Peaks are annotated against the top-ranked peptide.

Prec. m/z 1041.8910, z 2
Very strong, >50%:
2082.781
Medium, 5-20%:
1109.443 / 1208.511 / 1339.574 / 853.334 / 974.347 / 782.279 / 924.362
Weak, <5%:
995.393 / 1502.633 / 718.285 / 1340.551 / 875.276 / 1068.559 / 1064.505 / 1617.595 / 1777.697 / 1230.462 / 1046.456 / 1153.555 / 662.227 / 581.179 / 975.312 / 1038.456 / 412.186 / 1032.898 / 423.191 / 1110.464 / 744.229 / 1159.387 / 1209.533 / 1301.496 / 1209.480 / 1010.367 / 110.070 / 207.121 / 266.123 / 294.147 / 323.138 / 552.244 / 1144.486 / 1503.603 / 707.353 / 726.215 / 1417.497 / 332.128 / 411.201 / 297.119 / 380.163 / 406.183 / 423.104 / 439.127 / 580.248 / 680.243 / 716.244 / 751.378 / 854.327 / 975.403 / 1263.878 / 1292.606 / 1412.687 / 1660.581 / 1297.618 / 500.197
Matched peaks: 294.15 y2 +M[+15.9949]K; 423.19 y3 +E; 552.24 y4 +E; 782.28 y6 +DD; 853.33 y7 +A; 924.36 y8 +A; 995.39 y9 +A; 1109.44 y10 +N; 1208.51 y11 +V; 1339.57 y12 +M; 1502.63 y13 +Y; 1777.70 y15 +C[+57.0215]D; 581.18 b5; 744.23 b6 +Y; 875.28 b7 +M; 974.35 b8 +V; 1230.46 b11 +NAA; 1301.50 b12 +A; 1660.58 b15 +DDE; 718.29 y6-CH4SO; 726.22 b6-H2O; 716.24 a6; 1032.90 prec-H2O++; 2082.78 prec; 423.10 M[+15.9949]C[+57.0215]D internal; 439.13 C[+57.0215]DY internal
Hits:
  ASM[+15.9949]C[+57.0215]DYMVNAAADDEEM[+15.9949]K, probability 99%
Molecular formula: C81H127N21O35S4
Theoretical neutral mass: 2081.7686 Da
Error: -0.6 ppm
Matched intensity: 73%
Measured neutral mass: 2081.767 Da
Order not fixed by the main ion series: A1-M3, C4-D5, M17-K18

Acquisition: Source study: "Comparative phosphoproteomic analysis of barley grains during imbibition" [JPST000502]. Experimental condition: organism: Hordeum vulgare; strain: Golden Promise; material: embryo; extract: phosphopeptide enrichment (HAMMOC, titania). The digest was prepared with trypsin. Spectra were acquired on TripleTOF 5600.